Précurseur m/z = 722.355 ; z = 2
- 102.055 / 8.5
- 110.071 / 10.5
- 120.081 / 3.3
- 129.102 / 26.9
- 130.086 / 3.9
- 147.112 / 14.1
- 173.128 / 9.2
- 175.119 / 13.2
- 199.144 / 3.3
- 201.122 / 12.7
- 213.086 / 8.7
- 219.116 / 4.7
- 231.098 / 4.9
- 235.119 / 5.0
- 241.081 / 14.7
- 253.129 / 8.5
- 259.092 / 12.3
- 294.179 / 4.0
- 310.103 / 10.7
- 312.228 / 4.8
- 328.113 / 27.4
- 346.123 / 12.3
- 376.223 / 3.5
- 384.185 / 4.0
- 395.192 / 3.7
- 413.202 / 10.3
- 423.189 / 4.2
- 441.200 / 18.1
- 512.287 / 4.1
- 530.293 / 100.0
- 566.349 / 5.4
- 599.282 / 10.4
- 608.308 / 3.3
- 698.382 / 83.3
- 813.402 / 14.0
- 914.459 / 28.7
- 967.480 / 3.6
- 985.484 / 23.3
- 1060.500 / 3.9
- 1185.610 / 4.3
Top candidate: EESLATDPAPGTQK (confidence 0.99)
Modified residues: none
Molecular formula: C60H98N16O25
Theoretical neutral mass: 1442.6889 Da
Matched intensity: 80%
Protein match: Isoform 7 of PALM2-AKAP2 fusion protein (Pakap, O54931-7)
Location: 353-366
Organism: Mus musculus
Neutral mass: 1442.695 Da
Assigned peaks:
147.112	y1
376.223	y3
530.293	y5
698.382	y7
813.402	y8
914.459	y9
985.484	y10
1185.610	y12
259.092	b2
346.123	b3
129.102	y1-H2O
130.086	y1-NH3
512.287	y5-H2O
967.480	y10-H2O
241.081	b2-H2O
328.113	b3-H2O
441.200	b4-H2O
102.055	a1
231.098	a2
173.128	int. SL-CO
201.122	int. SL
213.086	int. DP
384.185	int. PGTQ

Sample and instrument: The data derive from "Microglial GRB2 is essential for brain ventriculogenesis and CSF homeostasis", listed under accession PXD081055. The sample analysed here came from Mus musculus. Experimental condition: material: whole brain; genotype: microglia-specific Grb2 knockout (Cx3cr1-Cre Grb2 fl/fl); health: hydrocephalus. Digestion was done with trypsin. The instrument in this experiment was Q Exactive Plus; ions were fragmented by HCD.